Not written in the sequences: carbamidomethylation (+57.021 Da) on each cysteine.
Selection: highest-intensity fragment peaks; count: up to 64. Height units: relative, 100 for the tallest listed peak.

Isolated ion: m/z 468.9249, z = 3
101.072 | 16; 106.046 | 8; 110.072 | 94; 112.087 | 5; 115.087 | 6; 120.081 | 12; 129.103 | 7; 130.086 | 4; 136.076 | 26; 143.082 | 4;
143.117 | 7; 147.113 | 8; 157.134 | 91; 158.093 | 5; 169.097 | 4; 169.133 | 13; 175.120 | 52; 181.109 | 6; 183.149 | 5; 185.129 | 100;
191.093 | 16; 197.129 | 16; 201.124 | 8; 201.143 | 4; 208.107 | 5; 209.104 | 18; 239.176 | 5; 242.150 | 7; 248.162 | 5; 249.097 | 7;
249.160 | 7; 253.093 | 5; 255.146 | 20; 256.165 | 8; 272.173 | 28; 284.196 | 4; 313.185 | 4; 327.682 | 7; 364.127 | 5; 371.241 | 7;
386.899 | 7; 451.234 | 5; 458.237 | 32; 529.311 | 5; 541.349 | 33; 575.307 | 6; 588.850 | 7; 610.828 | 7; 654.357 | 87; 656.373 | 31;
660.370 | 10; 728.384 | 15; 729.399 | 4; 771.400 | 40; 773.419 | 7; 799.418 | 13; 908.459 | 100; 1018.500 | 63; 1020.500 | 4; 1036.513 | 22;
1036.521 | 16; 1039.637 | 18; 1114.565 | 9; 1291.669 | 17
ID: LAAIQHDDGLVPR
ID confidence: confident, 99%
Modifications: none
Monoisotopic mass: 1403.7521 Da
Cleavages seen: 11 of 12
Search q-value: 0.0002
From protein: DUF6895 domain-containing protein (SRIMR7_36805, A0ABY3ZC97)
Position in protein: 256-268
Taxon: Streptomyces rimosus
Observed mass: 1403.753 Da
Order not fixed by the main ion series: G9-L10
Peak assignments:
* 101.072 = imm. Q
* 110.072 = imm. H
* 112.087 = imm. R-NH3
* 115.087 = internal AA-CO
* 143.082 = internal AA
* 157.134 = a2
* 158.093 = y1-NH3
* 169.133 = internal VP-CO
* 175.120 = y1
* 185.129 = b2
* 197.129 = internal VP
* 242.150 = internal IQ
* 253.093 = internal HD
* 255.146 = y2-NH3
* 256.165 = b3
* 272.173 = y2
* 313.185 = internal AIQ
* 371.241 = y3
* 541.349 = y5
* 575.307 = y10^2
* 610.828 = y11^2
* 656.373 = y6
* 771.400 = y7
* 908.459 = y8
* 1018.500 = y9-H2O
* 1036.521 = y9
* 1291.669 = y12

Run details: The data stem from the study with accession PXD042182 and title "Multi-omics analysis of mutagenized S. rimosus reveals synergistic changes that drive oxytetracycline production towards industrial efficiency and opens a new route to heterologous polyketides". Organism(s): Streptomyces rimosus subsp. rimosus. Digestion of the proteins employed trypsin. The mass spectrometer was Q Exactive HF. Processing: isotope clusters collapsed and converted to charge 1; other peaks left as measured.